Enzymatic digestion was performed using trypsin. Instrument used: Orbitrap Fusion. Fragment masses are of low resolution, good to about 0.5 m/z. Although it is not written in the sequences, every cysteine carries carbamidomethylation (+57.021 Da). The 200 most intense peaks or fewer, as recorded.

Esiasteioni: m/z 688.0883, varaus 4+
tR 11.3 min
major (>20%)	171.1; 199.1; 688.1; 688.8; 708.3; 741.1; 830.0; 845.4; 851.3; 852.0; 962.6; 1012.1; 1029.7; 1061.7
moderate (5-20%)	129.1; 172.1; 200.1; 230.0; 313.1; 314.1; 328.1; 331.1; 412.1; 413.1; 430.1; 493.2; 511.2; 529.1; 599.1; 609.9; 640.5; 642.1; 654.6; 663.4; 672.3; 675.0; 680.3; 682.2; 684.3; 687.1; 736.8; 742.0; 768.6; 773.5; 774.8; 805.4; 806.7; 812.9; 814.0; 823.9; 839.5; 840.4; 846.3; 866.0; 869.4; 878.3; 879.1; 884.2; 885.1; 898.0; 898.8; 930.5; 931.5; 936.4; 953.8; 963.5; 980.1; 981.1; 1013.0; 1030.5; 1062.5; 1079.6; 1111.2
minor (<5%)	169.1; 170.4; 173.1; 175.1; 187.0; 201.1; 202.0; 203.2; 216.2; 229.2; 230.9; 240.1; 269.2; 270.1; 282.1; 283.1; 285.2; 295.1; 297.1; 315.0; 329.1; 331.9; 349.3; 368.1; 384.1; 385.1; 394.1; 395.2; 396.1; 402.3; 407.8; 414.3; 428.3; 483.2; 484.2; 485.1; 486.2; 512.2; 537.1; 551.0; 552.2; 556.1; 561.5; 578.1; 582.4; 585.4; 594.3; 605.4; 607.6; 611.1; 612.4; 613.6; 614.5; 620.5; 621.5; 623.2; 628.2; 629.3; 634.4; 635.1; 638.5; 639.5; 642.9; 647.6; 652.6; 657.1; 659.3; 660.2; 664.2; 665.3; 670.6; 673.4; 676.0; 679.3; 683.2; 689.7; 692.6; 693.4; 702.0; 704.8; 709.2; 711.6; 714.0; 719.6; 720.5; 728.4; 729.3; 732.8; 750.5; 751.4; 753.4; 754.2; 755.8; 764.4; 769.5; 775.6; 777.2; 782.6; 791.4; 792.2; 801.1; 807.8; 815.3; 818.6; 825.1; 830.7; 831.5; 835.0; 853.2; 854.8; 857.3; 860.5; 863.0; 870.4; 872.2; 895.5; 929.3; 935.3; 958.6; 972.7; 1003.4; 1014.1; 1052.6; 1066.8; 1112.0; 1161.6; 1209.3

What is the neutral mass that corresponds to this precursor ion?
Subtract 1.00728 from the m/z and multiply the result by 4: 2748.324 Da.

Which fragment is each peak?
[(175.1, "y1"), (672.3, "y11++"), (805.4, "y13++"), (869.4, "y14++"), (898.0, "y15++"), (962.6, "y16++"), (642.1, "y16+++"), (1012.1, "y17++"), (675.0, "y17+++"), (1061.7, "y18++"), (708.3, "y18+++"), (1111.2, "y19++"), (741.1, "y19+++"), (774.8, "y20+++"), (812.9, "y21+++"), (851.3, "y22+++"), (884.2, "y23+++"), (199.1, "b2"), (428.3, "b4"), (529.1, "b5"), (171.1, "a2")]

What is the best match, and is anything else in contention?
  VVDNTVVVEGKHEEREDGHGM(ox)IQR (confidence 99%)

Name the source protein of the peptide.
Heat shock protein 27 (Hsp27, P02518, Drosophila melanogaster), residues 108 to 131.